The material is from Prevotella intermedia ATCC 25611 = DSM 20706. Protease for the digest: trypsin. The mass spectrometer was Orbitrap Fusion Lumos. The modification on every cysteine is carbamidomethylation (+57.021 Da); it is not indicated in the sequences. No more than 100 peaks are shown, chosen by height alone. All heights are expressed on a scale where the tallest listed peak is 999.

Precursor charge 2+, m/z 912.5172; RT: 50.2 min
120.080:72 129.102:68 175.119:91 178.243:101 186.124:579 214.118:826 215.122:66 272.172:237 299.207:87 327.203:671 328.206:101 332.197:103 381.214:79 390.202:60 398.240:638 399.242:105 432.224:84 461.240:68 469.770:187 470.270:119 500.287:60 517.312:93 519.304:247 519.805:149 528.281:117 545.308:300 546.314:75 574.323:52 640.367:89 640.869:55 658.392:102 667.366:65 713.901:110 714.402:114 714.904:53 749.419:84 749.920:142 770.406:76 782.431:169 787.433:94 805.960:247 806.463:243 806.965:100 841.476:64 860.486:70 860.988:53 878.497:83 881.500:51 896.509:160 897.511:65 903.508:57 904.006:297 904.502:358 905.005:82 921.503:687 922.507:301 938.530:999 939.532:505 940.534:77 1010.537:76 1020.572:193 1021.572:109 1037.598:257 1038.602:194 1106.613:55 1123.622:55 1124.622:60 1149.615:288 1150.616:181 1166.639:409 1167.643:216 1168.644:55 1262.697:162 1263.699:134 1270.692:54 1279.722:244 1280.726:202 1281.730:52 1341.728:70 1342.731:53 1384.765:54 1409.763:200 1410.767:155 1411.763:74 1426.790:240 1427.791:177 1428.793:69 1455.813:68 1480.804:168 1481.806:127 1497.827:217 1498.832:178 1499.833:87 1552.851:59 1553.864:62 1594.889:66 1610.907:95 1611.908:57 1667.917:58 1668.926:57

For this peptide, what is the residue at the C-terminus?
Arginine, R.

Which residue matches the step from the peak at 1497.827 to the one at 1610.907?
Observed difference: 113.080. Matching residue: leucine or isoleucine (L/I). Residue mass: 113.084.

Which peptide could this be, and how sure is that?
NVLAFIEVPGWVARPR [99%]

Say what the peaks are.
  938.530 y8
  214.118 b2
  921.503 y8-NH3
  327.203 b3
  398.240 b4
  186.124 a2
  939.532 y8 M+1
  1166.639 y10
  904.502 p-NH3²⁺ M+1
  922.507 y8-NH3 M+1
  545.308 b5
  904.006 p-NH3²⁺
  1149.615 y10-NH3
  1037.598 y9
  519.304 y9²⁺
  805.960 y14²⁺
  1279.722 y11
  806.463 y14²⁺ M+1
  1426.790 y12
  272.172 y2
  1497.827 y13
  1167.643 y10 M+1
  1280.726 y11 M+1
  1409.763 y12-NH3
  1038.602 y9 M+1
  1020.572 y9-NH3
  469.770 y8²⁺
  1150.616 y10-NH3 M+1
  1498.832 y13 M+1
  1427.791 y12 M+1
  1480.804 y13-NH3
  1262.697 y11-NH3
  1410.767 y12-NH3 M+1
  519.805 y9²⁺ M+1
  749.920 y13²⁺ M+1
  1263.699 y11-NH3 M+1
  1481.806 y13-NH3 M+1
  470.270 y8²⁺ M+1
  528.281 b5-NH3
  714.402 y12²⁺ M+1
  713.901 y12²⁺
  1021.572 y9-NH3 M+1
  399.242 b4 M+1
  332.197 int(LAF)
  658.392 b6
  328.206 b3 M+1
  806.965 y14²⁺ M+2
  1610.907 y14
  787.433 b7
  517.312 a5
  175.119 y1
  640.367 y11²⁺
  299.207 a3
  1499.833 y13 M+2
  749.419 y13²⁺
  905.005 p-NH3²⁺ M+2
  381.214 b4-NH3
  940.534 y8 M+2
  770.406 b7-NH3
  546.314 b5 M+1
  1411.763 y12-NH3 M+2
  120.080 imm F
  1428.793 y12 M+2
  461.240 int(AFIE)
  215.122 b2 M+1
  667.366 int(PGWVAR)
  841.476 y7
  1553.864 b14 M+1
  390.202 int(FIE)
  1552.851 b14
  903.508 p-H2O²⁺
  1611.908 y14 M+1
  1168.644 y10 M+2
  640.869 y11²⁺ M+1
  714.904 y12²⁺ M+2
  1281.730 y11 M+2

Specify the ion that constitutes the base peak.
The signal at m/z 938.530 corresponds to y8, namely the last 8 residues (PGWVARPR), charge 1+.